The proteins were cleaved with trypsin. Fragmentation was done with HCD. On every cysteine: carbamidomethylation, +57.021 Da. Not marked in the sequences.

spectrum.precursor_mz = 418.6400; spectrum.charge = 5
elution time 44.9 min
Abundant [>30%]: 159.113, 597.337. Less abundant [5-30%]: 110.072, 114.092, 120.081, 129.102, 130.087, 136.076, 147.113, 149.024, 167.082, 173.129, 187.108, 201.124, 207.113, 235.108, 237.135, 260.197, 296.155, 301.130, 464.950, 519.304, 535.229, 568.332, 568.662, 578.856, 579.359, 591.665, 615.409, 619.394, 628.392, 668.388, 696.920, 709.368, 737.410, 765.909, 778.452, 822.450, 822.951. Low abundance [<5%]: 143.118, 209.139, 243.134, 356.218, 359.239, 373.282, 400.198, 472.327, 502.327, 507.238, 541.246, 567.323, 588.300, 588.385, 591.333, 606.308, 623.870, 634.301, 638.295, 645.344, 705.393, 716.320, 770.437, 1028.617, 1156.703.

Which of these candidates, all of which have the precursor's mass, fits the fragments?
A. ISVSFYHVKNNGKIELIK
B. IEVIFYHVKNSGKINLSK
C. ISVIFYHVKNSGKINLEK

A, sequence ISVSFYHVKNNGKIELIK. In terms of matched b and y ions, the counts are 17 for A, 2 for B and 4 for C.

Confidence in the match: probable
Peak labels:
| m/z | ion |
|---|---|
| 110.072 | Imm-H |
| 120.081 | Imm-F |
| 129.102 | y1-H2O |
| 130.087 | y1-NH3 |
| 136.076 | Imm-Y |
| 147.113 | y1 |
| 159.113 | internal-SV-CO |
| 173.129 | a2 |
| 187.108 | internal-SV |
| 201.124 | b2 |
| 207.113 | internal-SF-CO |
| 209.139 | internal-HV-CO |
| 235.108 | internal-SF |
| 237.135 | internal-HV |
| 243.134 | internal-IE |
| 260.197 | y2 |
| 301.130 | internal-YH |
| 356.218 | internal-IEL |
| 373.282 | y3 |
| 400.198 | internal-YHV |
| 464.950 | y12+++ |
| 502.327 | y4 |
| 519.304 | y13+++ |
| 535.229 | internal-SFYH |
| 568.332 | y14+++ |
| 568.662 | y14+++ M+1 |
| 578.856 | y10++ |
| 579.359 | y10++ M+1 |
| 597.337 | y15+++ |
| 615.409 | y5 |
| 628.392 | y11++ |
| 645.344 | b11++ |
| 696.920 | y12++ |
| 778.452 | y13++ |
| 1028.617 | y9 |
| 1156.703 | y10 |